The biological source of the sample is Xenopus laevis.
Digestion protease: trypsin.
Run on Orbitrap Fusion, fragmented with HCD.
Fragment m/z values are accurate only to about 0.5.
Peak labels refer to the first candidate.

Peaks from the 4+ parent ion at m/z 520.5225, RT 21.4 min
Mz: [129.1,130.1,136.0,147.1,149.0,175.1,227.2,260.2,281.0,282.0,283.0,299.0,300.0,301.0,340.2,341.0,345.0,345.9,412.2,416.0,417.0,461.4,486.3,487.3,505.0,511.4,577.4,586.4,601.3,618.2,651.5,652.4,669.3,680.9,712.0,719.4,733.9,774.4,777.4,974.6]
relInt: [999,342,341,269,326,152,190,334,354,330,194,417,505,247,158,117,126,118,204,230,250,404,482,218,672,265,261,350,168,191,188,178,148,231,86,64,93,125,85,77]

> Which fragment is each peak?
mz,ion
129.1,y1-H2O
136.0,immonium Y
147.1,y1
260.2,y2
412.2,b4
461.4,b9²⁺
486.3,y4
505.0,b10²⁺
511.4,b5
577.4,b11-H2O²⁺
586.4,b11²⁺
669.3,b7
777.4,y6

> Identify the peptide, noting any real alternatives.
GRVVVASHDSYMYKPELK
Probability: 0.99

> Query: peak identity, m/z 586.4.
The signal at m/z 586.4 corresponds to b11²⁺, namely the first 11 residues (GRVVVASHDSY), charge 2+.

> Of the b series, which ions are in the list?
b4, b5, b7, b9, b10 and b11.

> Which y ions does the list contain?
y1, y2, y4 and y6.

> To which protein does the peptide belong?
TRPM8 channel-associated factor homolog (LOC108711268, A0A1L8GZZ1), residues 261 to 278.